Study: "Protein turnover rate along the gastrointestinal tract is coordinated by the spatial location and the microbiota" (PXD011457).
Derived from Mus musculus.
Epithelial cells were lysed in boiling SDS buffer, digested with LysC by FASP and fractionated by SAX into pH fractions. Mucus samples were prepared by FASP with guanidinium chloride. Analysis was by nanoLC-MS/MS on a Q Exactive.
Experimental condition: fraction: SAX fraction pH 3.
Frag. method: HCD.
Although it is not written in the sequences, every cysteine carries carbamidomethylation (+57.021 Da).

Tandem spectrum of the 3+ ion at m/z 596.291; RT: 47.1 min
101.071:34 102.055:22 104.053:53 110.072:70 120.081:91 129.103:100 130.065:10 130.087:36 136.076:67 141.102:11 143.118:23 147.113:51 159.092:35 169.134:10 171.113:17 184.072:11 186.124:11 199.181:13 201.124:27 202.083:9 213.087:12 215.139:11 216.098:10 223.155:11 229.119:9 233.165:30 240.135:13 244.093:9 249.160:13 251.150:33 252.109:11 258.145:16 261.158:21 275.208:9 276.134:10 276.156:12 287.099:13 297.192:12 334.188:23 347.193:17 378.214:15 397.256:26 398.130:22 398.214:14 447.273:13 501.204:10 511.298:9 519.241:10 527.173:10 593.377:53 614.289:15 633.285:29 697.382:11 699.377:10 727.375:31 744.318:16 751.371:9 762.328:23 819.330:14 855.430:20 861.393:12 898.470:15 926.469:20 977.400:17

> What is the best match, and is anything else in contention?
NDDRLLQAVENGDAEK
Conf.: secure, 99%

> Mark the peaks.
ion	m/z
imm Q	101.071
imm E	102.055
y1-H2O	129.103
y1-NH3	130.087
y1	147.113
a2	202.083
internal GDA	244.093
y2-H2O	258.145
y2	276.156
internal NGD	287.099
y3	347.193
b4	501.204
y5	519.241
b5	614.289
y6	633.285
a6	699.377
b6	727.375
y7-H2O	744.318
y7	762.328
b7	855.430
y8	861.393
a8	898.470
b8	926.469

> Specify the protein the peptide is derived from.
Ankycorbin (Rai14, Q9EP71), residues 19 to 34.